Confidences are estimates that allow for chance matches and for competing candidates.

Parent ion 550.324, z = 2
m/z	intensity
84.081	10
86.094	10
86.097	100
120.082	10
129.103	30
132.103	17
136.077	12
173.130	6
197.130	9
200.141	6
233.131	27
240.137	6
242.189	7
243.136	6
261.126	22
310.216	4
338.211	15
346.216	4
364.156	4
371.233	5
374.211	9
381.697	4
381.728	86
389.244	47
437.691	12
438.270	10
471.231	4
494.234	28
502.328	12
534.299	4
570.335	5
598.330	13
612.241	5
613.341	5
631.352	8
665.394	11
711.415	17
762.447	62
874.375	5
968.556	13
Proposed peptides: {"[Gln->pyro-Glu]-QILPYIKEL": "confident"}
Modified residues: cyclisation to pyroglutamate on the N-terminus
Chemical formula: C54H86N10O14
Monoisotopic mass: 1098.6325 Da
Explained intensity: 79%
Source protein: Serine/threonine-protein phosphatase 2A 65 kDa regulatory subunit A beta isoform (PPP2R1B, P30154)
Position in protein: 337-345
Taxon: Homo sapiens
Observed mass: 1098.633 Da
Residues the ladder does not order: Q1-I2, K7-E8
Assigned peaks:
imm K-NH3 84.081
imm L/I 86.097
y1 132.103
imm Y 136.077
a2 197.130
internal PY-CO 233.131
internal IK 242.189
y2-H2O 243.136
internal PY 261.126
a3 310.216
b3 338.211
y3-H2O 371.233
internal LPY 374.211
y6^2 381.728
y3 389.244
y7^2 438.270
y4 502.328
internal YIKE 534.299
a5 570.335
b5 598.330
internal PYIKE 631.352
y5 665.394
b6 711.415
y6 762.447
b8 968.556

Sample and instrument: The sample analysed here came from Homo sapiens. Conditions of this sample: run type: fraction series; strain: SK-N-MC expressing HLA-A*02:01; material: cells; health: Ewing sarcoma; treatment: interferon gamma; dose: 100 IU/mL; time: 24 h; extract: HLA class I peptides (bb7.2 immunoprecipitation); fraction: 9. No protease was added before measurement. Spectra were acquired by HCD fragmentation; the instrument was Orbitrap Fusion.